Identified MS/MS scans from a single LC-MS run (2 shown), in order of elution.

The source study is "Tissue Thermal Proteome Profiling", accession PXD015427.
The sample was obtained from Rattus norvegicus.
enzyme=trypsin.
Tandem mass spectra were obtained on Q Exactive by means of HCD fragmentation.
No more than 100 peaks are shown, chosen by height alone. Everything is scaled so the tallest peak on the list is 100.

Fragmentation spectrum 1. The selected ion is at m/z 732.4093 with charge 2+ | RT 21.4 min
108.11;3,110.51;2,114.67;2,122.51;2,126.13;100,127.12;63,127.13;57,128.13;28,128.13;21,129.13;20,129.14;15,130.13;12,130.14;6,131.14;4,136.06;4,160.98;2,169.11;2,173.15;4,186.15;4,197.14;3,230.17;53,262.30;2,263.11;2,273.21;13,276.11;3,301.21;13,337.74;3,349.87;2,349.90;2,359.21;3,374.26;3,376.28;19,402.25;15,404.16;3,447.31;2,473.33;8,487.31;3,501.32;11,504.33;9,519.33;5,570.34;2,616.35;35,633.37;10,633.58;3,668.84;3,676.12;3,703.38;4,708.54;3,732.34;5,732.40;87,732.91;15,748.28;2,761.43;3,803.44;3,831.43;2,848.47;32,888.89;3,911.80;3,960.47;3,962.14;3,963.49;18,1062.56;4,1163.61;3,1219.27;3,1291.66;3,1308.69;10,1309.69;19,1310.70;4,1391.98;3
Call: (tmt)-ATVN(deam)SQEQK(tmt) (confidence 99%)
Matched intensity: 84%
Backbone bonds with an ion: 8 of 8
Precursor neutral mass: 1462.804 Da
Order not fixed by the main ion series: none
Explained peaks: tag reporter = 126.13, tag reporter = 127.12, tag reporter = 127.13, tag reporter = 128.13, tag reporter = 128.13, tag reporter = 129.13, tag reporter = 129.14, tag reporter = 130.13, tag reporter = 130.14, tag reporter = 131.14, cleaved tag = 230.17, a1+ = 273.21, b1+ = 301.21, a2+ = 374.26, y1+ = 376.28, b2+ = 402.25, a3+ = 473.33, y2-NH3+ = 487.31, b3+ = 501.32, y2+ = 504.33, b4+ = 616.35, y3+ = 633.37, b5+ = 703.38, parent++ = 732.40, parent++ 13C = 732.91, y4+ = 761.43, b6+ = 831.43, y5+ = 848.47, b7+ = 960.47, y6+ = 963.49, y7+ = 1062.56, y8+ = 1163.61

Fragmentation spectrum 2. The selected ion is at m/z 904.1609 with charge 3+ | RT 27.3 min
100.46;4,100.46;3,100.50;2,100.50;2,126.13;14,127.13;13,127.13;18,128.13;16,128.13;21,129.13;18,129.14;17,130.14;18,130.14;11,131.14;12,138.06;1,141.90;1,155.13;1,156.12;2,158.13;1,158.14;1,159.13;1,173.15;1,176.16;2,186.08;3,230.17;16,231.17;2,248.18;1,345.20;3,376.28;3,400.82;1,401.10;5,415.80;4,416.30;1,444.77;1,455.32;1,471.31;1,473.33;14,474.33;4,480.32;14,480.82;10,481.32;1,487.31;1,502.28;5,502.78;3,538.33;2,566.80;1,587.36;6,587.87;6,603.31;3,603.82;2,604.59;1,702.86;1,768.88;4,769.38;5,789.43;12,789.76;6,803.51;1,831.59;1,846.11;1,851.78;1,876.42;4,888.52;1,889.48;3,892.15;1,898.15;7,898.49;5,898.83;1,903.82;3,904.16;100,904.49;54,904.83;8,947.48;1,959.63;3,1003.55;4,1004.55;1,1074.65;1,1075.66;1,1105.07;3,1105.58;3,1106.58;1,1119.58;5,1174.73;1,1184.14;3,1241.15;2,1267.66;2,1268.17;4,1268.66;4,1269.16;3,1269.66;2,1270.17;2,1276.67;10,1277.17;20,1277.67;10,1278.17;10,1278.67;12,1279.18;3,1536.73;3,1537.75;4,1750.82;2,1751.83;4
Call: (tmt)-DGK(tmt)EDETSTDVDEK(tmt)PK(tmt) via the M+1 peak (confidence 99%)
Matched intensity: 73%
Backbone bonds with an ion: 10 of 15
From protein: Monocarboxylate transporter 1 (Slc16a1, P53987)
Taxon: Rattus norvegicus
Precursor neutral mass: 2709.461 Da (M+1 peak)
Order not fixed by the main ion series: G2-E4, T7-D10
Explained peaks: tag reporter = 126.13, tag reporter = 127.13, tag reporter = 127.13, tag reporter = 128.13, tag reporter = 128.13, tag reporter = 129.13, tag reporter = 129.14, tag reporter = 130.14, tag reporter = 130.14, tag reporter = 131.14, cleaved tag = 230.17, cleaved tag 13C = 231.17, b1+ = 345.20, y1+ = 376.28, y3++ = 415.80, y3++ 13C = 416.30, b4++ = 444.77, y2-H2O+ = 455.32, y4-H2O++ = 471.31, y2+ = 473.33, y2+ 13C = 474.33, y4++ = 480.32, y4++ 13C = 480.82, y4++ 13C2 = 481.32, b5++ = 502.28, b5++ 13C = 502.78, b6++ = 566.80, y6++ = 587.36, y6++ 13C = 587.87, b10++ = 768.88, b10++ 13C = 769.38, b4+ = 888.52, parent-NH3+++ = 898.15, parent-NH3+++ 13C = 898.49, parent-NH3+++ 13C2 = 898.83, parent+++ = 903.82, parent+++ 13C = 904.16, parent+++ 13C2 = 904.49, parent+++ 13C3 = 904.83, y4+ = 959.63, b5+ = 1003.55, b5+ 13C = 1004.55, y5+ = 1074.65, y5+ 13C = 1075.66, b10+ = 1536.73, b10+ 13C = 1537.75, b12+ = 1750.82, b12+ 13C = 1751.83